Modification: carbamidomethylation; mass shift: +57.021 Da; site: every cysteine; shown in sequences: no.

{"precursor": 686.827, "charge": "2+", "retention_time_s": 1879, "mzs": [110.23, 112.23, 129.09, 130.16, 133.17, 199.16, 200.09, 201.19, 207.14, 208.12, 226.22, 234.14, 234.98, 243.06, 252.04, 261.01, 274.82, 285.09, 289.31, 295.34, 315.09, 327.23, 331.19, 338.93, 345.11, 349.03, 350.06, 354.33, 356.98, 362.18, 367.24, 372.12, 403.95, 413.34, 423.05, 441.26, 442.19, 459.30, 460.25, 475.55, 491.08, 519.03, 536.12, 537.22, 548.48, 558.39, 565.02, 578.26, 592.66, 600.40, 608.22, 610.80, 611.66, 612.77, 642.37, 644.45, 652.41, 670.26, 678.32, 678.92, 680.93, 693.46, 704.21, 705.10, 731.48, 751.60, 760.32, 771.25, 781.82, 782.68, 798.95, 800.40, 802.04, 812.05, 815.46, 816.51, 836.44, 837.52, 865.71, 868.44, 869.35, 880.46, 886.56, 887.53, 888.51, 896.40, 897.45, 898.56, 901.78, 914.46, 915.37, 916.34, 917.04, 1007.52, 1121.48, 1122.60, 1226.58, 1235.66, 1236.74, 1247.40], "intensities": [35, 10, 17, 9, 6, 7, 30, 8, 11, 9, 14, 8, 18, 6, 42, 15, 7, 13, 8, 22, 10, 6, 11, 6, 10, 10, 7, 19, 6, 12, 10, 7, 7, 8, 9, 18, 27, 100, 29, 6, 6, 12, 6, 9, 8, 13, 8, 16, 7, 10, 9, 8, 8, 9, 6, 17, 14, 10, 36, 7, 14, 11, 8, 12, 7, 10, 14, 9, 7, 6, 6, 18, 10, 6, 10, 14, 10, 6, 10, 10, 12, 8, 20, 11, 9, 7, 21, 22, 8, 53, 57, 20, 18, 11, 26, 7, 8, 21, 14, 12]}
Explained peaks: {"261.01": "y2", "362.18": "y3", "459.30": "y4", "558.39": "y5", "836.44": "y7", "1121.48": "y10", "1235.66": "y11", "252.04": "b2", "367.24": "b3", "537.22": "b5", "652.41": "b6", "815.46": "b7", "914.46": "b8", "1226.58": "b11", "129.09": "y1-H2O", "243.06": "y2-H2O", "345.11": "y3-NH3", "441.26": "y4-H2O", "442.19": "y4-NH3", "234.14": "b2-H2O", "234.98": "b2-NH3", "349.03": "b3-H2O", "896.40": "b8-H2O", "897.45": "b8-NH3", "338.93": "a3", "460.25": "y4 iso1", "837.52": "y7 iso1", "1122.60": "y10 iso1", "1236.74": "y11 iso1"}
Interpretation: HNDGLDYVPTNK, very high, 99%
Explained intensity: 39%
Bonds covered: 10 of 11
Precursor neutral mass: 1371.639 Da

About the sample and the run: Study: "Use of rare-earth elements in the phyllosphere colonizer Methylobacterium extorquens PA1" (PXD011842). The sample was obtained from Methylorubrum extorquens PA1. Conditions of this sample: strain: PA1; material: bacterial cells. Cleaved with trypsin. The fragmentation method was HCD, and the measurements were made on Orbitrap Fusion. Fragment tolerance: 0.5 m/z.